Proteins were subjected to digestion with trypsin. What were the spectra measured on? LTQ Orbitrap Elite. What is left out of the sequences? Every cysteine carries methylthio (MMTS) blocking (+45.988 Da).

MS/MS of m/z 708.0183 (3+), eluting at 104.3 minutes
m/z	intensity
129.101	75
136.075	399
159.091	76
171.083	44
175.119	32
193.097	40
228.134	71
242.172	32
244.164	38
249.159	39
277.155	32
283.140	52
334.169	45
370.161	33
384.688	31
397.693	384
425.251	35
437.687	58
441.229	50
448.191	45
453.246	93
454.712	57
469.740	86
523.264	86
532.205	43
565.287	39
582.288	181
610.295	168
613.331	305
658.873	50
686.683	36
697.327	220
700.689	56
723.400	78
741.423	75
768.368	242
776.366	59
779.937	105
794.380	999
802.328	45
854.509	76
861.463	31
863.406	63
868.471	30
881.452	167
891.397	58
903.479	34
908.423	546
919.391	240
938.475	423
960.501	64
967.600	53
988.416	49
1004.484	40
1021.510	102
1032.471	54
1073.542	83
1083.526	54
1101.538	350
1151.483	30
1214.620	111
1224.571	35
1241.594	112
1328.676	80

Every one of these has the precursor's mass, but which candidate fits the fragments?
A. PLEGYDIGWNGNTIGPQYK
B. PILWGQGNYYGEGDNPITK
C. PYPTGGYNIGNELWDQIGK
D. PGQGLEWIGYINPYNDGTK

Answer D: PGQGLEWIGYINPYNDGTK. Counting the matched b and y ions gives 1 for A, 0 for B, 0 for C and 16 for D.

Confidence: highly likely, 90%
Fragment annotation: 136.075: immonium Y | 159.091: immonium W | 228.134: internal IN | 249.159: internal YI-CO | 277.155: internal YI | 283.140: b3 | 397.693: y7++ | 425.251: a5 | 453.246: b5 | 454.712: y8++ | 582.288: b6 | 697.327: y6 | 768.368: b7 | 776.366: y7-H2O | 794.380: y7 | 881.452: b8 | 891.397: y8-NH3 | 908.423: y8 | 938.475: b9 | 1004.484: y9-NH3 | 1021.510: y9 | 1073.542: a10 | 1083.526: b10-H2O | 1101.538: b10 | 1214.620: b11 | 1224.571: y11-NH3 | 1241.594: y11 | 1328.676: b12